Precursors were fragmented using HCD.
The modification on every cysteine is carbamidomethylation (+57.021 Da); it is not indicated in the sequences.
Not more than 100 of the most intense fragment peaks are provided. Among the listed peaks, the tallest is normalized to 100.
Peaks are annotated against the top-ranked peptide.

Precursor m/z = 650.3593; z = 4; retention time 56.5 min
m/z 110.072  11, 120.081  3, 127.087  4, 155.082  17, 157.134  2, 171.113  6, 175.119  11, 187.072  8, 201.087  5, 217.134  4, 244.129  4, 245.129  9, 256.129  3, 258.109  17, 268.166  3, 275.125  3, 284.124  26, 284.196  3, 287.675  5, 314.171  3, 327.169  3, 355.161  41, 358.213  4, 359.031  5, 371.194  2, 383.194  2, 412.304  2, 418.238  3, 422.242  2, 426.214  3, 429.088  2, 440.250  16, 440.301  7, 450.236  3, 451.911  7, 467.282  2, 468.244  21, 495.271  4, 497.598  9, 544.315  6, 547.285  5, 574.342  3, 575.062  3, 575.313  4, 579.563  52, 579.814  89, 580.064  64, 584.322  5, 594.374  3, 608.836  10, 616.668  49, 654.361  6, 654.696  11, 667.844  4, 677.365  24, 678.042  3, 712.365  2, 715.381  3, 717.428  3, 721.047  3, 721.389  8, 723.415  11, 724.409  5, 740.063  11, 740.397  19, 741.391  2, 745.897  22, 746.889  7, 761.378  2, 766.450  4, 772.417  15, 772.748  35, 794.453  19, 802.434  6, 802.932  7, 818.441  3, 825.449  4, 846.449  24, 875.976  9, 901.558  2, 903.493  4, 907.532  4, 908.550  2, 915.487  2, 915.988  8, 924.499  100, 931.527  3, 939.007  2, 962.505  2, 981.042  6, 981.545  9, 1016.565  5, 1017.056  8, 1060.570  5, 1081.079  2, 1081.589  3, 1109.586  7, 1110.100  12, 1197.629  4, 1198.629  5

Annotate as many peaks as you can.
110.072 [Imm-H], 120.081 [Imm-F], 171.113 [b2], 244.129 [internal-AAT], 258.109 [internal-GEA], 268.166 [internal-GIP], 284.124 [internal-PGE], 284.196 [b3], 287.675 [y6²⁺], 314.171 [internal-EAL], 355.161 [internal-PGEA], 358.213 [internal-LPF], 371.194 [internal-GEAL], 451.911 [y13³⁺], 495.271 [internal-PFIH], 497.598 [y14³⁺], 544.315 [y11²⁺], 574.342 [y6], 579.563 [y22⁴⁺], 579.814 [y22⁴⁺ isotope], 580.064 [y22⁴⁺ 2nd isotope], 584.322 [y16³⁺], 608.836 [y12²⁺], 616.668 [y17³⁺], 654.361 [y18³⁺], 654.696 [y18³⁺ isotope], 677.365 [y13²⁺], 678.042 [y19³⁺], 721.047 [y20³⁺], 740.063 [y21³⁺], 740.397 [y21³⁺ isotope], 745.897 [y14²⁺], 761.378 [internal-PFIHHE], 772.417 [y22³⁺], 772.748 [y22³⁺ isotope], 802.434 [y15²⁺], 802.932 [y15²⁺ isotope], 875.976 [y16²⁺], 915.487 [y17-H2O²⁺], 915.988 [y17-NH3²⁺], 924.499 [y17²⁺], 981.042 [y18²⁺], 981.545 [y18²⁺ isotope], 1016.565 [y19²⁺], 1081.079 [y20²⁺], 1081.589 [y20²⁺ isotope], 1109.586 [y21²⁺]

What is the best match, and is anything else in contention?
LGIPGEALPFIHHELSALEAATRVG
Match probability: 99%
Runners-up: n/a